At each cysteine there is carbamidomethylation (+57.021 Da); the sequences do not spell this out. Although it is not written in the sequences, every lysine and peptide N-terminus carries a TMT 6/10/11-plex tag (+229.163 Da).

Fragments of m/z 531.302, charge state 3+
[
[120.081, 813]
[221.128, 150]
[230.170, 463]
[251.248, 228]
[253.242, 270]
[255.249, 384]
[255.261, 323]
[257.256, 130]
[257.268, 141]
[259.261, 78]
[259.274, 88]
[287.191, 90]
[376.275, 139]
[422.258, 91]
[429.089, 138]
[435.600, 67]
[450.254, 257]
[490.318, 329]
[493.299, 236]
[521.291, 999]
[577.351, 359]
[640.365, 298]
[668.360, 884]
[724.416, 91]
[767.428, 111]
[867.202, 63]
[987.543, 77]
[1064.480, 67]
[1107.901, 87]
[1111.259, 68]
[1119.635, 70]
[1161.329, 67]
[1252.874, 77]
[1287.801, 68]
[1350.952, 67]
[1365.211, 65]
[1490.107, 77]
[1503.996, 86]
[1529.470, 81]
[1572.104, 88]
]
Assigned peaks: 376.275 = y1 +K, 490.318 = y2 +N, 577.351 = y3 +S, 724.416 = y4 +F, 287.191 = b1 +G, 450.254 = b2 +Y, 521.291 = b3 +A, 668.360 = b4 +F, 767.428 = b5 +V, 422.258 = a2, 493.299 = a3, 640.365 = a4, 120.081 = Imm-F, 230.170 = cleaved tag
Peptide call: GYAFVTFSNK
ID confidence: 99%
Mods: only the fixed ones | Monoisotopic mass: 1590.8812 Da | Intensity explained: 62% | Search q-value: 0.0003 | Source protein: APOBEC1 complementation factor (A0A3Q2CSH6) | Protein positions: 98-107 | Order not shown by the fragments: none

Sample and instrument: Organism of origin: Cyprinodon variegatus. Liver proteins extracted in urea/thiourea/CHAPS by sonication, acetone precipitated, trypsin digested, TMT10-plex labelled, pooled, high-pH reversed-phase fractionated into 8 fractions; nanoLC (EASY-nLC) ESI-MS/MS on LTQ Orbitrap Elite. Conditions of this sample: run type: fraction series; material: liver; sex: male; TMT mix: 5 ethinyl estradiol 100 ng/L pools and 5 solvent control (DMSO) pools; time: 7 days exposure. Proteolysis: trypsin. The instrument was LTQ Orbitrap Elite.